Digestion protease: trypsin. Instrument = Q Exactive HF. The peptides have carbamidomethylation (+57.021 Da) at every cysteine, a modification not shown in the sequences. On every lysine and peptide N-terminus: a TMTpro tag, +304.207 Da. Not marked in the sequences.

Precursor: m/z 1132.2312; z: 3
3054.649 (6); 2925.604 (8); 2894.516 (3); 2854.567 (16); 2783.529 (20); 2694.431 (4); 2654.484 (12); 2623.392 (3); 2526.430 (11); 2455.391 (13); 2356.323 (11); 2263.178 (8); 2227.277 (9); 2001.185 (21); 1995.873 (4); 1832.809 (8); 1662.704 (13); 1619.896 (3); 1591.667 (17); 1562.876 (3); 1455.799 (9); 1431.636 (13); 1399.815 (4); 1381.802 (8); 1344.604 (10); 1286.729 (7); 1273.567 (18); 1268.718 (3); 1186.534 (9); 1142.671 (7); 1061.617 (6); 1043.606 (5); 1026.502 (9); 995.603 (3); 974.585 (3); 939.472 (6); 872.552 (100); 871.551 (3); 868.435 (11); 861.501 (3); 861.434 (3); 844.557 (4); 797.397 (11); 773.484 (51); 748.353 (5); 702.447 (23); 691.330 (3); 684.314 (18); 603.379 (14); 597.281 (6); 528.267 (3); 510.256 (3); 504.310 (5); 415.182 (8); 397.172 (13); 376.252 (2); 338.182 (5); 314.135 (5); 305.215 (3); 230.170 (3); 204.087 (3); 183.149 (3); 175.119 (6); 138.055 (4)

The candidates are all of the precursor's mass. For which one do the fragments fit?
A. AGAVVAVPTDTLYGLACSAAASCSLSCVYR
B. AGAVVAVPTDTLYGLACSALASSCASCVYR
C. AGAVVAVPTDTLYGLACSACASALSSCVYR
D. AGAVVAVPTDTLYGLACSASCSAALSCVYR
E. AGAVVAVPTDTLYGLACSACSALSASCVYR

Best fit: D
b and y ions with a match: 22 for A, 21 for B, 21 for C, 26 for D and 22 for E.

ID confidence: confident
What each peak is:
872.552	b7
773.484	b6
702.447	b5
684.314	y5
1273.567	y11
1591.667	y14
603.379	b4
1662.704	y15
1431.636	y13
797.397	y6
868.435	y7
1344.604	y12
1186.534	y10
1026.502	y9
415.182	int PTDT
1381.802	b12-H2O
1832.809	y17
1286.729	b11
597.281	y4
175.119	y1
939.472	y8
314.135	int PTD
338.182	y2
504.310	b3
1995.873	y18
844.557	a7
1399.815	b12
1562.876	b13
1619.896	b14
1268.718	b11-H2O
305.215	whole tag
691.330	int PTDTLY
528.267	int PTDTL
376.252	b1